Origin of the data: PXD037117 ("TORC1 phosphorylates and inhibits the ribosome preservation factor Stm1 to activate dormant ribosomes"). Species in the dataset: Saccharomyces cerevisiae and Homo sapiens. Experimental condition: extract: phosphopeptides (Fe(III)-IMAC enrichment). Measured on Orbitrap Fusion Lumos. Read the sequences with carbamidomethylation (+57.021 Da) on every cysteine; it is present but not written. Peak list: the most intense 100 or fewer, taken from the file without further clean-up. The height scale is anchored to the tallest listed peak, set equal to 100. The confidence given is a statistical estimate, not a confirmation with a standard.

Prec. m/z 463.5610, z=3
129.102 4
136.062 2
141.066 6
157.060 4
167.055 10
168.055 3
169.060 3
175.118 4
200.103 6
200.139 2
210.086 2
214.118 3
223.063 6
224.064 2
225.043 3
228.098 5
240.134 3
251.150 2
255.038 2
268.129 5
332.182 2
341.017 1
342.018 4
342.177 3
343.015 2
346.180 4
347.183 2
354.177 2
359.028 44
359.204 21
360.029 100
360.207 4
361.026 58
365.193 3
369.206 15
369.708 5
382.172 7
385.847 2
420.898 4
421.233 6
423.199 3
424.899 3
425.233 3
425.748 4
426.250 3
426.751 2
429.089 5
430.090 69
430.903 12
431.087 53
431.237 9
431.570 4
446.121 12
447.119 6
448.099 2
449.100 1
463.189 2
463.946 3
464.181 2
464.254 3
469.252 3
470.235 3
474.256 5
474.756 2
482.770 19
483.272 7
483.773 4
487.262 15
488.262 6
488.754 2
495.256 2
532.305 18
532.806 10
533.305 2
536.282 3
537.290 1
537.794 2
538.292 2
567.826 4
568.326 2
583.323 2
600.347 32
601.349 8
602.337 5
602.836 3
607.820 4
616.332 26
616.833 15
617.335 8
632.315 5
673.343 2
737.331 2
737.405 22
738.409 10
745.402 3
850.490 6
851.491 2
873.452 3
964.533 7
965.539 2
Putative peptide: SS[Phospho]AVNLHLQPSR
Est. probability: 0.90
Competing matches: S[Phospho]SAVNLHLQPSR (0.10)
These differ only in where the modification sits.
Explained intensity: 36%
Bonds covered: 9 of 11
Precursor neutral mass: 1387.661 Da
Order taken from the database: S1-S2, P10-S11
Peaks accounted for under the best match: 600.347 y5, 737.405 y6, 359.204 y3, 482.770 y8 2+, 532.305 y9 2+, 369.206 y6 2+, 487.262 y4, 430.903 parent-H3PO4 3+, 738.409 y6 isotope, 532.806 y9 2+ isotope, 431.237 parent-H3PO4 3+ isotope, 601.349 y5 isotope, 483.272 y8 2+ isotope, 964.533 y8, 488.262 y4 isotope, 850.490 y7, 369.708 y6 2+ isotope, 474.256 y8-NH3 2+, 228.098 b3-H3PO4, 602.337 y11-H3PO4 2+, 360.207 y3 isotope, 175.118 y1, 425.748 y7 2+, 567.826 y10 2+, 483.773 y8 2+ 2nd isotope, 157.060 b2-H3PO4, 346.180 b7-H3PO4 2+, 431.570 parent-H3PO4 3+ 2nd isotope, 470.235 y4-NH3, 469.252 y4-H2O, 602.836 y11-H3PO4 2+ isotope, 426.250 y7 2+ isotope, 365.193 internal NLH, 342.177 y3-NH3, 851.491 y7 isotope, 965.539 y8 isotope, 533.305 y9 2+ 2nd isotope, 474.756 y8-NH3 2+ isotope, 568.326 y10 2+ isotope, 255.038 b2, 426.751 y7 2+ 2nd isotope, 583.323 y5-NH3